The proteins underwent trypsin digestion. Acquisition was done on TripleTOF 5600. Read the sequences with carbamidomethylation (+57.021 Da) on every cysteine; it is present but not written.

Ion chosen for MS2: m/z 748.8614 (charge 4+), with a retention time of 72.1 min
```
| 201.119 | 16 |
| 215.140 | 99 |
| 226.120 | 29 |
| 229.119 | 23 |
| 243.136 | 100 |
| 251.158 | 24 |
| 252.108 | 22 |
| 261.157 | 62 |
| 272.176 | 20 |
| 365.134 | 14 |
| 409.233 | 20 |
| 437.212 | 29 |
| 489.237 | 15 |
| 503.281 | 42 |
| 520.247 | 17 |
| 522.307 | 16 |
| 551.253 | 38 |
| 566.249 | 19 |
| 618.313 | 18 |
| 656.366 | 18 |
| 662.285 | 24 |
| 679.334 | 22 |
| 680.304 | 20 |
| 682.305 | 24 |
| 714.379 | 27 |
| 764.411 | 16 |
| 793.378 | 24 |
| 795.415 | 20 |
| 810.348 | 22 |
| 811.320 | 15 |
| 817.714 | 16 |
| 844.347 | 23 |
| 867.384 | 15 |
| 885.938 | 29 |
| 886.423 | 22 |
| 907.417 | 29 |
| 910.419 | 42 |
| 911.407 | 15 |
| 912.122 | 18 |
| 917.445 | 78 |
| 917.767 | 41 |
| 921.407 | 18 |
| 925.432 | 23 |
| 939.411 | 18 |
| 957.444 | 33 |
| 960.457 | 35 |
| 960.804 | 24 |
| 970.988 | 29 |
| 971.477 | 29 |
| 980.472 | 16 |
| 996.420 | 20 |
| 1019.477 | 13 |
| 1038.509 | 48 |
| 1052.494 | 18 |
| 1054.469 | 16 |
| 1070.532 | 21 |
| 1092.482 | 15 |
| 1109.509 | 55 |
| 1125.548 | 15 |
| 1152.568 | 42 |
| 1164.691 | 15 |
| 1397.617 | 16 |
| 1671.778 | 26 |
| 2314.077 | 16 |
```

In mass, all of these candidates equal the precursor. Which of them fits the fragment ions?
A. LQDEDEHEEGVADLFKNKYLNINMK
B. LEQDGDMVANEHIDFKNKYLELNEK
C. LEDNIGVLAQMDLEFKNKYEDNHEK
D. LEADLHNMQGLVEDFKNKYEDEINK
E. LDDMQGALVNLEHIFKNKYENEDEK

Answer: D
Count of matched b and y ions: 2 for A, 4 for B, 3 for C, 18 for D and 3 for E.

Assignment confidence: almost certain, 99%
Interpreted peaks: 215.140 -> a2; 229.119 -> DL internal; 243.136 -> b2; 252.108 -> HN internal; 261.157 -> y2; 503.281 -> y4; 520.247 -> EDFK internal; 618.313 -> y5; 679.334 -> b6; 793.378 -> b7; 817.714 -> y20³⁺; 885.938 -> y14²⁺; 910.419 -> y7; 917.445 -> y23³⁺; 960.457 -> y24³⁺; 970.988 -> y16²⁺; 1038.509 -> y8; 1052.494 -> b9; 1092.482 -> b10-NH3; 1109.509 -> b10; 1152.568 -> y9; 1671.778 -> y13; 2314.077 -> y19